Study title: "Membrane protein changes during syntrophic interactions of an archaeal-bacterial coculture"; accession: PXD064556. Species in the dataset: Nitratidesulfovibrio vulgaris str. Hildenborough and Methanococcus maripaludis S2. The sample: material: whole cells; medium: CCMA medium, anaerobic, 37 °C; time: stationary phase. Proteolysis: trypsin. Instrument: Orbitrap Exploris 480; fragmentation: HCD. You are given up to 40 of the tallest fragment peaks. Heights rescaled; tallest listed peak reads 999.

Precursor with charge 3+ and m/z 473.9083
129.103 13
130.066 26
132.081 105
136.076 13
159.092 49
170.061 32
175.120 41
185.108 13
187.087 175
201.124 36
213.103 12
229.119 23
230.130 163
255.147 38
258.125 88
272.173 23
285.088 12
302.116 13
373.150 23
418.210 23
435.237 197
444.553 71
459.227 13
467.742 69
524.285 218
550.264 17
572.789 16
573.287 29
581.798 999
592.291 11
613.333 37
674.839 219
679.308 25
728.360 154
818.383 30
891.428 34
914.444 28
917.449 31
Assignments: y1 (175.120) | y2 (272.173) | y3 (435.237) | y4 (550.264) | y5 (679.308) | y6 2+ (418.210) | y7 2+ (467.742) | y8 2+ (524.285) | y9 2+ (581.798) | y10 2+ (674.839) | b2 (258.125) | b3 (373.150) | y2-NH3 (255.147) | y6-NH3 (818.383) | y7-NH3 (917.449) | y7-NH3 2+ (459.227) | y9-H2O 2+ (572.789) | y9-NH3 2+ (573.287) | a2 (230.130) | int. DI-CO (201.124) | int. DI (229.119) | int. WD (302.116) | imm. Y (136.076) | imm. W (159.092)
Possible peptides: {"AWDIVREDYPR": "99%"}
Mods: none | Calculated mass: 1418.6943 Da | Precursor error: +6.2 ppm | Bond coverage: 10 of 10 | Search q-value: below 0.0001